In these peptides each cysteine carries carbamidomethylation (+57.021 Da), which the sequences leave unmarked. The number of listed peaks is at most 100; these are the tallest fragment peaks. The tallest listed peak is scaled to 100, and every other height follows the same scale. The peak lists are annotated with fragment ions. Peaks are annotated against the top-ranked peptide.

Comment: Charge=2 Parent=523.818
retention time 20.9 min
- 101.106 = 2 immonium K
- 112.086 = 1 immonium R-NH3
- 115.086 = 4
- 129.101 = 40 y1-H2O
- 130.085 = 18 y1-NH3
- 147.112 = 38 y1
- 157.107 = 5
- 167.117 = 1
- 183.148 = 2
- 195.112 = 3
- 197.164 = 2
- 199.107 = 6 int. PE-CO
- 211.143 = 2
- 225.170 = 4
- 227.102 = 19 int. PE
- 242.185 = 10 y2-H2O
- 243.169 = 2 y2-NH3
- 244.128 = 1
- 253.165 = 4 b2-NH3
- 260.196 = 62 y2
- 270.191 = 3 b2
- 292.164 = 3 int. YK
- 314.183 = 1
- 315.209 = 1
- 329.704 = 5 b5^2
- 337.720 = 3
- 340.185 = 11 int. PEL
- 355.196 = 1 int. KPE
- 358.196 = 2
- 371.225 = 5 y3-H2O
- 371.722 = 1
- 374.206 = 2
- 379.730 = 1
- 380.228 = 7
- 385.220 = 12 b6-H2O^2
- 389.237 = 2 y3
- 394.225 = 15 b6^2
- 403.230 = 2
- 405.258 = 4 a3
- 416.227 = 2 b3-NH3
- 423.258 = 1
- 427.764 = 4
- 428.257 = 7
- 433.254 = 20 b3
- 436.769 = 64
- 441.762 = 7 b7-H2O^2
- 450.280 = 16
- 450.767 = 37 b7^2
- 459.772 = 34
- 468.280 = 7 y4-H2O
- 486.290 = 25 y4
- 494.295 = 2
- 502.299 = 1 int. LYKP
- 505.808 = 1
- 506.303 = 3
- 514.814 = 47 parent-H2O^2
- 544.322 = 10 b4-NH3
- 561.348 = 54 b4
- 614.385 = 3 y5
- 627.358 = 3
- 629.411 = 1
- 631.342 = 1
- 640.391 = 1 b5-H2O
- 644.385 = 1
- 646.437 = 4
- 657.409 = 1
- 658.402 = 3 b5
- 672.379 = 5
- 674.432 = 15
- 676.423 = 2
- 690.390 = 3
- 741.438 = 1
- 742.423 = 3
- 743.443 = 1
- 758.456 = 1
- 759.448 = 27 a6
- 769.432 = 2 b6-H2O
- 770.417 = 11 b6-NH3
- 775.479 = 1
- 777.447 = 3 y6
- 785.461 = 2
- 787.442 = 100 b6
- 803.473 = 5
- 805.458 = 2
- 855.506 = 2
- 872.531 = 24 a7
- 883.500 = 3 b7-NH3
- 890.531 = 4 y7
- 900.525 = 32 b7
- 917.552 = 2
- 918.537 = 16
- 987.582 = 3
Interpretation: RLYKPELK
Certainty: 0.99
Modifications: none
Intensity explained: 73%
Source protein: Ribonucleoside-diphosphate reductase, alpha chain (Fjoh_4065, A5FCJ4)
Measured neutral mass: 1045.621 Da
Order not fixed by the main ion series: none

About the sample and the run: Organism: Flavobacterium johnsoniae UW101. Protein cleavage by trypsin. Instrument for these spectra: Orbitrap Fusion Lumos.